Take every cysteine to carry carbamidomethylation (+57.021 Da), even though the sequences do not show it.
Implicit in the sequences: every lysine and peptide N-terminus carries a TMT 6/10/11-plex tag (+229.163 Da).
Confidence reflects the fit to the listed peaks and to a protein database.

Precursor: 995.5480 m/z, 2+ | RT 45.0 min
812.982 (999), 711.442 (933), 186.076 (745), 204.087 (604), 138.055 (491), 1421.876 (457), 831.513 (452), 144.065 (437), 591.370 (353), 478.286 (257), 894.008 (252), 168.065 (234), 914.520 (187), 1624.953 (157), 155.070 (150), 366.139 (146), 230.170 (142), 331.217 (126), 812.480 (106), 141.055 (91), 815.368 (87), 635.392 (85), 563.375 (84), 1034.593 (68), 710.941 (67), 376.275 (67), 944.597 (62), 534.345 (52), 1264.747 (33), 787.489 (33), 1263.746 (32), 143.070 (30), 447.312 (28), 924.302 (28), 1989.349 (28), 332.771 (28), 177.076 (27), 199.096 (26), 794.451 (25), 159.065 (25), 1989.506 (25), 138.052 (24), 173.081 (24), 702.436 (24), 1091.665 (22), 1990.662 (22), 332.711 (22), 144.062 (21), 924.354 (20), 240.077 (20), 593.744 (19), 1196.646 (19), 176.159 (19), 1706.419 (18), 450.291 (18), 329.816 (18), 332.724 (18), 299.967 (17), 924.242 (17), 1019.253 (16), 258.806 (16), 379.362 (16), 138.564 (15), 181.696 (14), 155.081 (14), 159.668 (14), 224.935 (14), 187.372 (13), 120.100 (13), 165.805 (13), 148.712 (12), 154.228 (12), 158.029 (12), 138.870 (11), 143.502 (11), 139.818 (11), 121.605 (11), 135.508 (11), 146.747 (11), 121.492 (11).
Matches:
#1 TFIPVTSAK, carrying O-linked sugar of composition HexNAc2Hex1 (+568.212 Da) at an undetermined site - probable, 90%
Identified fragments:
138.055 oxonium HexNAc fragment
144.065 oxonium HexNAc fragment
168.065 oxonium HexNAc-2H2O
186.076 oxonium HexNAc-H2O
204.087 oxonium HexNAc
230.170 intact tag
331.217 b1+
366.139 oxonium HexHexNAc
376.275 y1+
447.312 y2+
450.291 a2+
478.286 b2+
534.345 y3+
563.375 a3+
591.370 b3+
635.392 y4+
711.442 Y0++
787.489 b5+
812.982 Y1++
831.513 y6+
944.597 y7+
1091.665 y8+
1421.876 Y0+
1624.953 Y1+

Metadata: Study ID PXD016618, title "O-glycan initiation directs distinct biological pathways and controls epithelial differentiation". Taxonomy: Homo sapiens. The study asks which biological pathways depend on each of the three main O-glycan initiating enzymes (GalNAc-T1, T2, T3) in keratinocytes. Isogenic HaCaT knockout lines were compared with wild type using transcriptomics, phosphoproteomics and differential O-glycoproteomics. These runs are high pH fractions of one TMT10plex-labelled mix of wild type and knockout clones, enriched for O-glycopeptides by Jacalin lectin. The sample: run type: fraction series; strain: HaCaT; material: keratinocyte cell line; extract: Jacalin lectin enriched desialylated O-glycopeptides; method: TMT10plex, Orbitrap Fusion, HCD/ETD; mixed conditions: wild type, GALNT1 knockout, GALNT2 knockout, GALNT3 knockout (three clones each); fraction: high pH fraction 7. Peptides were generated by digestion with trypsin.